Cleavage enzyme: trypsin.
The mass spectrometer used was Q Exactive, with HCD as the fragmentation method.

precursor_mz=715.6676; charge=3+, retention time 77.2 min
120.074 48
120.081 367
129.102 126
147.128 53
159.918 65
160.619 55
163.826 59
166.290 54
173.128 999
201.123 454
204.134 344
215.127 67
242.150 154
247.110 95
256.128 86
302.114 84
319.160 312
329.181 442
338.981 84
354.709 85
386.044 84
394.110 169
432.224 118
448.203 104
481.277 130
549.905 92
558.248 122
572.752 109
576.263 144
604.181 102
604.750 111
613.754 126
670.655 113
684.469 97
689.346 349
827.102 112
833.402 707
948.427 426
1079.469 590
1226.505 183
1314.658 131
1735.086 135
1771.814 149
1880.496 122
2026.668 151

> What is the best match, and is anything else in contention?
SIQLGFSSVM(ox)MDGSLQEDGK
Probability correct: 95%

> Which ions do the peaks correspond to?
a_2 173.128; y_8 833.402; y_10 1079.469; b_2 201.123; b_3 329.181; y_9 948.427; immonium F 120.081; y_6 689.346; y_2 204.134; y_3 319.160; y_11 1226.505; internal M(ox)MD 394.110; internal IQ 242.150; y_5 576.263; b_5-H2O 481.277; y_1-H2O 129.102; y_11^2+ 613.754; y_5-H2O 558.248; y_11-H2O^2+ 604.750; y_4 448.203; internal VM(ox) 247.110

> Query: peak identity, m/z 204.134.
m/z 204.134 is identified as y_2, representing the last 2 residues (GK), charge 1+.

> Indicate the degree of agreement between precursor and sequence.
Using the theoretical m/z of 715.6661, one obtains an error of +2.0 ppm.

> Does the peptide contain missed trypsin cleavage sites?
Count: 0.